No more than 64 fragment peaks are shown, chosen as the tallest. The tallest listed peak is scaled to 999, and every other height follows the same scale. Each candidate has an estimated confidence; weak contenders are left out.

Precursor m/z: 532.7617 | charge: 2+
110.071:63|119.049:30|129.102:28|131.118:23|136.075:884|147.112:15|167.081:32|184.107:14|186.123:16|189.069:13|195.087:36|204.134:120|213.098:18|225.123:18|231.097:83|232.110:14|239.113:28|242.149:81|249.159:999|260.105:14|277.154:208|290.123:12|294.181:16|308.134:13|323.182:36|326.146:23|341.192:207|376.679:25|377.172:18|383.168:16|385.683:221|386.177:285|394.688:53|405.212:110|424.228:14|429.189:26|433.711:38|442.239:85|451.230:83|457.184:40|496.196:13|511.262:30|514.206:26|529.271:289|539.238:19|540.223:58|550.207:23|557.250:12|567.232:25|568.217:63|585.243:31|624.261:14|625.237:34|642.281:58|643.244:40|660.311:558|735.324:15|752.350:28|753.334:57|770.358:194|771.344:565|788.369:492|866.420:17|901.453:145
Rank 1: YLQMSTHGK (99%)
Mods: none | Calculated mass: 1063.5121 Da | Protein match: Cartilage acidic protein 1 (CRTAC1, Q9NQ79) | Residues whose order the peaks leave open: none
Annotated peaks: 110.071 (imm. H); 129.102 (y1-H2O); 136.075 (imm. Y); 147.112 (y1); 186.123 (y2-H2O); 195.087 (HG internal); 204.134 (y2); 232.110 (QM-CO internal); 239.113 (TH internal); 242.149 (LQ internal); 249.159 (a2); 260.105 (QM internal); 277.154 (b2); 308.134 (STH-H2O internal); 323.182 (y3-H2O); 326.146 (STH internal); 341.192 (y3); 383.168 (STHG internal); 385.683 (y7-H2O++); 386.177 (y7-NH3++); 394.688 (y7++); 405.212 (b3); 424.228 (y4-H2O); 442.239 (y4); 451.230 (y8++); 457.184 (MSTH internal); 511.262 (y5-H2O); 529.271 (y5); 660.311 (y6); 770.358 (y7-H2O); 771.344 (y7-NH3); 788.369 (y7); 901.453 (y8)

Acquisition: Sample from Homo sapiens. MS/MS fragmentation: HCD.